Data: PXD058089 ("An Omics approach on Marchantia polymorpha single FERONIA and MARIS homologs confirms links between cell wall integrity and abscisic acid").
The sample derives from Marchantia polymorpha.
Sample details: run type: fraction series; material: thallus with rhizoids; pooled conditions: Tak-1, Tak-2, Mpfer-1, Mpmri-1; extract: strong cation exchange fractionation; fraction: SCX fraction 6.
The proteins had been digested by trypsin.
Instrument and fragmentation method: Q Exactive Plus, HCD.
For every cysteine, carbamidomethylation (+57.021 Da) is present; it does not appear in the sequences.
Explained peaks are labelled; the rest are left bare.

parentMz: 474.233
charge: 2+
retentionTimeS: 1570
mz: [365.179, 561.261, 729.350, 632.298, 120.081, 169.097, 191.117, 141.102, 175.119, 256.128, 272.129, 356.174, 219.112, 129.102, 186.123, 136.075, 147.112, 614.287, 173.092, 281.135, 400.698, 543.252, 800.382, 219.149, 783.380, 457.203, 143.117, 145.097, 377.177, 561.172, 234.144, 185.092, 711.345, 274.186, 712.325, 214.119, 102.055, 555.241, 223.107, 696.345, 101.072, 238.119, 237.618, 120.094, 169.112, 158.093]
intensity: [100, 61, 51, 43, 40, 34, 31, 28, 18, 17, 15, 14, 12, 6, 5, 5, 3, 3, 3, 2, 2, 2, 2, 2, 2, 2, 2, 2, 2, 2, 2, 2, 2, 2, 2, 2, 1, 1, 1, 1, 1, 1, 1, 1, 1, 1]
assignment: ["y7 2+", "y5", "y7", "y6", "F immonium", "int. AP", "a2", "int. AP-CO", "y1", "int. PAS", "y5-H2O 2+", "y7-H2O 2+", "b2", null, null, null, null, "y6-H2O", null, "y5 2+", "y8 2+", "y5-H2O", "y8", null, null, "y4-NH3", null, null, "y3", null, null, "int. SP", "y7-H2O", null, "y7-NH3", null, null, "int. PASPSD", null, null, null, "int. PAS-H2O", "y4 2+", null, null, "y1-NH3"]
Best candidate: FAPASPSDR
Certainty: near certain, 99%
Chemical formula: C41H62N12O14
Calculated mass: 946.4508 Da
Explained intensity: 92%
Bond coverage: 7 of 8
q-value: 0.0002
Protein match: 26S proteasome non-ATPase regulatory subunit 1 homolog (AXG93_2458s1040, A0A176VH78)
Protein positions: 22-30
Taxon: Marchantia polymorpha